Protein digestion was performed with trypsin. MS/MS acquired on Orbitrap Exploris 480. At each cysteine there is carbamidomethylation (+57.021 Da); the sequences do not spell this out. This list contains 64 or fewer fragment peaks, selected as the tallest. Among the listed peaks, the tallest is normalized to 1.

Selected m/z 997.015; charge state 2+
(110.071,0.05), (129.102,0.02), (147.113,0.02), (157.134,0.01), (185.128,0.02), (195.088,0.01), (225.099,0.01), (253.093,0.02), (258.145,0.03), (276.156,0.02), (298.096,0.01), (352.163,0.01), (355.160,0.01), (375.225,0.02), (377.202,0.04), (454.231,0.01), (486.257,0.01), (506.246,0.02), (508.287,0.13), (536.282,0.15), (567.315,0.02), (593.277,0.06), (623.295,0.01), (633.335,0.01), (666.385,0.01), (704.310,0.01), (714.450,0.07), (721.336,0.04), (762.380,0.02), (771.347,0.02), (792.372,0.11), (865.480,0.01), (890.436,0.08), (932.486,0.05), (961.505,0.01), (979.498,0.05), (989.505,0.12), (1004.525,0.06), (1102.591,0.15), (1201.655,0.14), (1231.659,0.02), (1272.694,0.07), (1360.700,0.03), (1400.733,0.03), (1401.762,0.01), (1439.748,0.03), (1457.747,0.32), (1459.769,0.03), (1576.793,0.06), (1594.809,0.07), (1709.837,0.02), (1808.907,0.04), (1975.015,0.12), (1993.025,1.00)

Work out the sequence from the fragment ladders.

Taking the precursor at m/z 997.015 with its charge of 2+, we get a neutral mass of 1992.015 Da.

Starting from water plus a proton (19.018), the y series reads from the C-terminus:
y1 147.113: +128.095 = K
y2 276.156: +129.043 = E
y3 377.202: +101.046 = T
y4 506.246: +129.044 = E
y5 593.277: +87.031 = S
y6 721.336: +128.059 = Q
y7 792.372: +71.036 = A
y9 1004.525: +212.153 = perhaps L/I + V (order unknown)
y11 1231.659: +227.134 = perhaps A + R, or L/I + N, or Q + V (order unknown)
y12 1360.700: +129.041 = E
y13 1457.747: +97.047 = P
y14 1594.809: +137.062 = H
y15 1709.837: +115.028 = D
y16 1808.907: +99.070 = V
Remaining mass between the last y ion and MH+: 184.12 = perhaps A + L/I (order unknown)

b ladder, read from the N-terminal end, beginning with a proton (1.007):
b2 185.128: +184.121 = perhaps A + L/I (order unknown)
b 536.282: +351.154 = residues not identified by this step
b 633.335: +97.053 = P
b 762.380: +129.045 = E
b 890.436: +128.056 = Q
b 989.505: +99.069 = V
b 1102.591: +113.086 = L/I
b 1201.655: +99.064 = V
b 1272.694: +71.039 = A

These singly charged ions give only part of the sequence: [184.121]VDHPEQVLVAQSETEK. L stands for leucine or isoleucine, which have the same mass.

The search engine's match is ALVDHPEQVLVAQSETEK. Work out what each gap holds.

184.121: AL, 184.121 by calculation
Total: 1992.016 Da calculated, 1992.015 Da from the precursor.

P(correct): 0.99
Interpreted peaks: imm(H) 110.07, y(1)-H2O 129.10, y(1) 147.11, a(2) 157.13, b(2) 185.13, internal-DH-CO 225.10, internal-DH 253.09, y(2)-H2O 258.15, y(2) 276.16, internal-VDH 352.16, internal-PEQ 355.16, y(3) 377.20, internal-PEQV 454.23, y(4) 506.25, a(5) 508.29, b(5) 536.28, internal-PEQVL 567.32, y(5) 593.28, b(6) 633.34, internal-PEQVLV 666.39, y(6)-NH3 704.31, y(6) 721.34, b(7) 762.38, y(7) 792.37, b(8) 890.44, y(17) 2+ 961.51, b(9) 989.51, y(9) 1004.53, b(10) 1102.59, b(11) 1201.66, y(11) 1231.66, b(12) 1272.69, y(12) 1360.70, y(13)-H2O 1439.75, y(13) 1457.75, y(14)-H2O 1576.79, y(14) 1594.81, y(15) 1709.84, y(16) 1808.91, p 1993.03